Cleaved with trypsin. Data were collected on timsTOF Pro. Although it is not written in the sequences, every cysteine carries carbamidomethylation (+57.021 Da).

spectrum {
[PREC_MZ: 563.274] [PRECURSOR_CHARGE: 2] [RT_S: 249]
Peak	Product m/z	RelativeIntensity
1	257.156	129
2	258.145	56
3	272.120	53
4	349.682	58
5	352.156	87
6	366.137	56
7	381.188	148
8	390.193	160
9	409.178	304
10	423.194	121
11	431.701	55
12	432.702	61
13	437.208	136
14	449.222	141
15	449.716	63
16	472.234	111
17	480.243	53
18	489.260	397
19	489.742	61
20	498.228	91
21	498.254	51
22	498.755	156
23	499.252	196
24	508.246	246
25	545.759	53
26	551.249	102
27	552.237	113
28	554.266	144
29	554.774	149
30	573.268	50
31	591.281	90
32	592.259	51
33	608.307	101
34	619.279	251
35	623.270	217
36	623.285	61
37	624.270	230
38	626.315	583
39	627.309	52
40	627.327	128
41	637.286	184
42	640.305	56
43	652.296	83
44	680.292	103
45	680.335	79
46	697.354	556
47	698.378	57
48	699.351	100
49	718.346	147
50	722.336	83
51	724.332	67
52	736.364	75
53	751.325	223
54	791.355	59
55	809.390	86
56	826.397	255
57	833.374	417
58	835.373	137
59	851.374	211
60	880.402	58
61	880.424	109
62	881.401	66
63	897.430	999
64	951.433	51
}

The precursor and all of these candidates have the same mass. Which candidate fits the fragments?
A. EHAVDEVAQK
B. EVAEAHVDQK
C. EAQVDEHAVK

B, that is, EVAEAHVDQK. Matching b and y ions: 4 for A, 10 for B and 2 for C.

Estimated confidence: secure
What each peak is:
257.156 y2-H2O
258.145 y2-NH3
272.120 internal AEA
352.156 internal HVD
390.193 y3
409.178 internal AEAH
423.194 internal AHVD
437.208 internal EAHV
449.222 y8(2+)
472.234 y4-NH3
489.260 y4
489.742 y9-H2O(2+)
498.755 y9(2+)
499.252 y9(2+) iso1
554.266 precursor-H2O(2+)
608.307 y5-H2O
619.279 b6-H2O
626.315 y5
637.286 b6
680.335 y6-NH3
697.354 y6
718.346 b7-H2O
826.397 y7
833.374 b8-H2O
851.374 b8
880.402 y8-NH3
897.430 y8